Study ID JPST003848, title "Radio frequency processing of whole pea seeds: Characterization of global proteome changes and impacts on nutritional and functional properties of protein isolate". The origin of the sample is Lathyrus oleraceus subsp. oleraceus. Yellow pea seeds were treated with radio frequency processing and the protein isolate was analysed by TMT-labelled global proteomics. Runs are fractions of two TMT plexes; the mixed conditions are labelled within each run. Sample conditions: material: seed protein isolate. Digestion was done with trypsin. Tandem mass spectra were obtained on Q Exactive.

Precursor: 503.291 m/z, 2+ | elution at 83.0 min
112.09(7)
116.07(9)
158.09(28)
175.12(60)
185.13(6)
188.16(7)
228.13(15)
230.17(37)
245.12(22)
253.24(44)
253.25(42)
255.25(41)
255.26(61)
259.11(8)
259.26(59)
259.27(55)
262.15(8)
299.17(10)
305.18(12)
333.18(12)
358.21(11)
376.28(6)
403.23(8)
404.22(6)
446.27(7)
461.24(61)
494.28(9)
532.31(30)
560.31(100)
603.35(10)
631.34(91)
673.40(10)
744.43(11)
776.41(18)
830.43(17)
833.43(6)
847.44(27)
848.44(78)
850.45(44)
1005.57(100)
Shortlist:
  (+229.16)-GWSASIR - weak, 60%
  (+229.16)-GWSAISR - very weak, 20%
  anything else - very weak, 20%
These differ by one swap of neighbours.
Measured neutral mass: 1004.567 Da
Peak identities (top candidate):
* 175.12 = y1
* 446.27 = y4
* 560.31 = b3
* 631.34 = b4
* 158.09 = y1-17
* 358.21 = y3-17
* 532.31 = a3
* 603.35 = a4
* 494.28 = parent-18(2+)
* 1005.57 = parent
* 112.09 = R-17 immonium
* 230.17 = intact tag